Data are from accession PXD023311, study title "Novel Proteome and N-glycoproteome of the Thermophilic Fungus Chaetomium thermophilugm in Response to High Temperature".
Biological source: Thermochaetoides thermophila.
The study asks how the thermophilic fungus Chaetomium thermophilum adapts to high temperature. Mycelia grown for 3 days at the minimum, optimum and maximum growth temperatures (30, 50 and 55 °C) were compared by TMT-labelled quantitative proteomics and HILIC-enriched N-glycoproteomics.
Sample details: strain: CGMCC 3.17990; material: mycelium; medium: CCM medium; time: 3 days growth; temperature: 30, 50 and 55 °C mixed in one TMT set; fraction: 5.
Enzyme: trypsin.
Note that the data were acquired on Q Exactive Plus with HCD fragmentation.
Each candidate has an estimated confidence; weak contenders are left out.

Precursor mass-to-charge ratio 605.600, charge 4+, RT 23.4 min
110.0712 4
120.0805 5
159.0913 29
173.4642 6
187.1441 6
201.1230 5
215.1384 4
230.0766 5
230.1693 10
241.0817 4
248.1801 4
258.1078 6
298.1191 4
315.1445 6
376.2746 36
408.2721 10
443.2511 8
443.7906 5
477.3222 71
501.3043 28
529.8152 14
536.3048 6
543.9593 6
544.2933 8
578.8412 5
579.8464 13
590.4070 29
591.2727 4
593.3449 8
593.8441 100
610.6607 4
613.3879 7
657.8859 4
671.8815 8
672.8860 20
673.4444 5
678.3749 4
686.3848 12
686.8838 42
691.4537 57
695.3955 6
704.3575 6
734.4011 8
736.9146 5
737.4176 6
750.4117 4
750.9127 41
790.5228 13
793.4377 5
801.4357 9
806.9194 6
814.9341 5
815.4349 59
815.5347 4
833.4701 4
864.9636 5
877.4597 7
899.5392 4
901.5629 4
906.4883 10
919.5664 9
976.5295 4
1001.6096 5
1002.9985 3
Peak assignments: 376.2746 [y(1) +K(+229.16)], 477.3222 [y(2) +T], 590.4070 [y(3) +L], 691.4537 [y(4) +T], 790.5228 [y(5) +V], 919.5664 [y(6) +E], 815.5347 [b(3) +(+229.16)-IK(+229.16)D], 408.2721 [b(3)(2+)], 443.7906 [b(4)(2+) +A], 1001.6096 [b(5) +N(+0.98)], 501.3043 [b(5)(2+)], 529.8152 [b(6)(2+) +G], 593.8441 [b(7)(2+) +Q], 686.8838 [b(8)(2+) +W], 750.9127 [b(9)(2+) +Q], 815.4349 [b(10)(2+) +E], 864.9636 [b(11)(2+) +V], 673.4444 [y(4)-H2O], 678.3749 [b(8)-NH3(2+)], 806.9194 [b(10)-NH3(2+)], 906.4883 [b(12)-H2O(2+)], 187.1441 [int. TL-CO], 201.1230 [int. VT], 215.1384 [int. TL], 258.1078 [int. QE], 315.1445 [int. QW], 443.2511 [int. EVTL], 159.0913 [immonium W], 230.1693 [intact tag]
Putative IDs:
* (+229.16)-IK(+229.16)DAN(+0.98)GQWQEVTLTK(+229.16): 0.99
Chemical formula: C100[13C]12H182N23[15N]3O32 | Theoretical neutral mass: 2418.3727 Da | Explained intensity: 74% | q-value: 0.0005 | Source protein: 3-ketoacyl-CoA thiolase-like protein (CTHT_0064710, G0SG18) | Measured neutral mass: 2418.371 Da | Residues whose order the peaks leave open: I1-D3